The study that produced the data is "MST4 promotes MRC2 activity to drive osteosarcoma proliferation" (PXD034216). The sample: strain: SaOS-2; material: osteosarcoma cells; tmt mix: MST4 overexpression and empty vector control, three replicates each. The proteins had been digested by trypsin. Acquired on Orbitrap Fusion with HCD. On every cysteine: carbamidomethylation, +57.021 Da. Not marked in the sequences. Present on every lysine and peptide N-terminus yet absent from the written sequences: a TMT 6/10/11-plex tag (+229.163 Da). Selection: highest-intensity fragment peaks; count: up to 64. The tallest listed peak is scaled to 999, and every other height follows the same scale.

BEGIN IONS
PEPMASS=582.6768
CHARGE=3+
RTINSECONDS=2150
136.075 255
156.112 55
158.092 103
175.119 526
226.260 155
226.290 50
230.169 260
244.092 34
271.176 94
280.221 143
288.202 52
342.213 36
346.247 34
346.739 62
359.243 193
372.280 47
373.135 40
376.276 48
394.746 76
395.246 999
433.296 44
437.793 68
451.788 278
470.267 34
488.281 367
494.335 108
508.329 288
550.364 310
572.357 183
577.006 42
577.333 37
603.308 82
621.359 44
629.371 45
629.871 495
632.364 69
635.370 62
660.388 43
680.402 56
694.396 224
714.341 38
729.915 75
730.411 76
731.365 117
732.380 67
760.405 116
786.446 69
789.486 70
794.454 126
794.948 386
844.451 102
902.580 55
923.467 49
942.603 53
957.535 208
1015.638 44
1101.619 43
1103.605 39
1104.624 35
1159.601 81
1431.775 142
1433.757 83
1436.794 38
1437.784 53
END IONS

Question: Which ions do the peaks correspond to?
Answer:
- 175.12: y1+
- 288.20: y2+
- 359.24: y3+
- 488.28: y4+
- 603.31: y5+
- 731.37: y6+
- 844.45: y7+
- 957.54: y8+
- 1159.60: y10+
- 789.49: b3+
- 395.25: b3++
- 451.79: b4++
- 508.33: b5++
- 572.36: b6++
- 629.87: b7++
- 694.40: b8++
- 729.92: b9++
- 786.45: b10++
- 158.09: y1-NH3+
- 271.18: y2-NH3+
- 342.21: y3-NH3+
- 470.27: y4-H2O+
- 714.34: y6-NH3+
- 621.36: b7-NH3++
- 577.01: p-NH3+++
- 244.09: internal-QD
- 373.14: internal-QDE
- 230.17: whole tag
- 730.41: b9++ isotope

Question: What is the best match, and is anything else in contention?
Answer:
#1 KSDLIQDEALR: near certain, 99%

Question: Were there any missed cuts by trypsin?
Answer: The enzyme failed to cut after K1, giving a count of 1.

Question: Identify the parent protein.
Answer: E3 SUMO-protein ligase NSE2 (NSMCE2, Q96MF7), residues 222 to 232.

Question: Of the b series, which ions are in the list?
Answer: b3, b4, b5, b6, b7, b8, b9 and b10.